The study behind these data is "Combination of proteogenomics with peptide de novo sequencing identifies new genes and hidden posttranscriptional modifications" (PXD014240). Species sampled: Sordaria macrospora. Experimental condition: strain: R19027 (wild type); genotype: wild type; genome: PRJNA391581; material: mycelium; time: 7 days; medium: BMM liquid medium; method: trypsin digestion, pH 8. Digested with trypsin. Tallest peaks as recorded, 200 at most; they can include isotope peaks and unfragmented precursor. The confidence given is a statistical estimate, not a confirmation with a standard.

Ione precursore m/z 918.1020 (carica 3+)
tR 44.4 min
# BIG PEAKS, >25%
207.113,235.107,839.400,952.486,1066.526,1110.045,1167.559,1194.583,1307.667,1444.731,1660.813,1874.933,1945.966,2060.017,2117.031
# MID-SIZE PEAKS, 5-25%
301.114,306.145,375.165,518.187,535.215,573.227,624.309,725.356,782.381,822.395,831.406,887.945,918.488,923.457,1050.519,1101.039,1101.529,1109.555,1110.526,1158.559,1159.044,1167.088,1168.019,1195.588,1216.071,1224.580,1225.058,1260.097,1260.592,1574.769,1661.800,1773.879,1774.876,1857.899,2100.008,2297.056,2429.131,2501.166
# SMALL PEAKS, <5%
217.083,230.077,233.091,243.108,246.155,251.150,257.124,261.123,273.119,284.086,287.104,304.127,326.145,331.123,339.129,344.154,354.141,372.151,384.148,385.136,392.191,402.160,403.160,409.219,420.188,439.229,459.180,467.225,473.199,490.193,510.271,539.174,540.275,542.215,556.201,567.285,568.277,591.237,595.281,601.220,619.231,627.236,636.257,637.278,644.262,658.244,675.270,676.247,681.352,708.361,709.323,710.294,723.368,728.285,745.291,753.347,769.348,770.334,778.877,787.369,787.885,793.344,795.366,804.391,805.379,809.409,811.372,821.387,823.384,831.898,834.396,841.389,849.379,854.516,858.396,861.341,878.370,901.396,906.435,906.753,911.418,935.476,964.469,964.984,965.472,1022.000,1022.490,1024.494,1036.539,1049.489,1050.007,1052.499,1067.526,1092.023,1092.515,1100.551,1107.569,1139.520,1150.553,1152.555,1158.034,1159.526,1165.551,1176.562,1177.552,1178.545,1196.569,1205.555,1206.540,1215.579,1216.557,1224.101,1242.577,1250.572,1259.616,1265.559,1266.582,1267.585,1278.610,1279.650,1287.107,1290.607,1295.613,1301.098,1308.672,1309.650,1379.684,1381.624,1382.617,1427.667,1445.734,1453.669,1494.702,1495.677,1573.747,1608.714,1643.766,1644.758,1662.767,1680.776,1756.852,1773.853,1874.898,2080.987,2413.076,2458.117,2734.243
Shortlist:
#1 YAANDTGNATISEHLQNIGGTGGTYAR [99%]
Mods: none; Elemental formula: C115H178N36O43; Monoisotopic mass: 2751.2848 Da; Precursor error: -0.2 ppm; Matched intensity: 67%; Bond coverage: 23 of 26; Organism: Sordaria macrospora; Precursor neutral mass: 2751.284 Da; Residues the ladder does not order: Y1-A2, S12-E13, A26-R27
Assignments: 207.113: a2; 217.083: DT internal; 230.077: ND internal; 235.107: b2; 243.108: QN internal; 246.155: y2; 251.150: HL internal; 257.124: AAN internal; 273.119: TGN internal; 301.114: AND internal; 306.145: b3; 331.123: NDT internal; 344.154: TGNA internal; 354.141: SEH internal; 372.151: AAND internal; 392.191: y3-NH3; 402.160: ANDT internal; 403.160: ANDT internal iso1; 409.219: y3; 420.188: b4; 467.225: ISEH internal; 510.271: y4; 518.187: b5-NH3; 535.215: b5; 567.285: y5; 619.231: b6-NH3; 624.309: y6; 636.257: b6; 675.270: b7-H2O; 676.247: b7-NH3; 725.356: y7; 778.877: y15-NH3^2; 782.381: y8; 821.387: y9-H2O; 822.395: y16-NH3^2; 839.400: y9; 861.341: b9-NH3; 878.370: b9; 952.486: y10; 964.984: y19-NH3^2; 1022.000: y20-NH3^2; 1049.489: y11-NH3; 1050.007: y21-H2O^2; 1050.519: y21-NH3^2; 1066.526: y11; 1067.526: y11 iso1; 1100.551: y22-H2O^2; 1101.039: y22-NH3^2; 1109.555: y22^2; 1158.559: y23-NH3^2; 1176.562: y12-H2O; 1177.552: y12-NH3; 1194.583: y12; 1195.588: y12 iso1; 1215.579: y24-NH3^2; 1216.071: y24-NH3^2 iso1; 1307.667: y13; 1308.672: y13 iso1; 1444.731: y14; 1445.734: y14 iso1; 1643.766: y16-NH3; 1644.758: y16-NH3 iso1; 1660.813: y16; 1756.852: y17-NH3; 1773.879: y17; 1774.876: y17 iso1; 1857.899: y18-NH3; 1874.933: y18; 1945.966: y19; 2060.017: y20; 2100.008: y21-NH3; 2117.031: y21; 2429.131: y24-H2O; 2501.166: y25-NH3